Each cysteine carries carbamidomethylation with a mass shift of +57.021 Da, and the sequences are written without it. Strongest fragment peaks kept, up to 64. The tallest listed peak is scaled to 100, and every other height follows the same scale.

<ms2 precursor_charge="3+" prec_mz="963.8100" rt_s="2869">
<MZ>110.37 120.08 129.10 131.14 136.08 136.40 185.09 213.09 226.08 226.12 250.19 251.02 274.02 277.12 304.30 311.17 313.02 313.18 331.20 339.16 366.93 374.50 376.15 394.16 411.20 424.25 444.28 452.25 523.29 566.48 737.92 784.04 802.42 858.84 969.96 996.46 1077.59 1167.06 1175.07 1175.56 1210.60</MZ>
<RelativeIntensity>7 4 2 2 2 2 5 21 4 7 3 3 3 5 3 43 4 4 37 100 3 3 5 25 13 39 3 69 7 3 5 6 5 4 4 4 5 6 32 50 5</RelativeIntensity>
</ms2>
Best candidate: QNLLAPQNAVSSEETNDFKQETLPSK with an M+1 precursor
Estimated confidence: medium, 70%
Other contenders: Q(deam)NLLAPQNAVSSEETNDFKQETLPSK (very low, 15%)
Precursor neutral mass: 2888.408 Da (M+1 peak)
Peak assignments for the leading candidate: imm(F) at 120.08; y1-H2O at 129.10; internal-PS at 185.09; b2-NH3 at 226.08; internal-PQ at 226.12; y3-H2O at 313.18; y3 at 331.20; b3-NH3 at 339.16; internal-APQN at 411.20; y4 at 444.28; b4-NH3 at 452.25; b5-NH3 at 523.29; y7 at 802.42; y17++ at 969.96; y18-H2O++ at 996.46; y9 at 1077.59; y21++ at 1175.07; y22++ at 1210.60

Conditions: The sample originates from Homo sapiens. Digested with trypsin. Tandem mass spectra were obtained by HCD.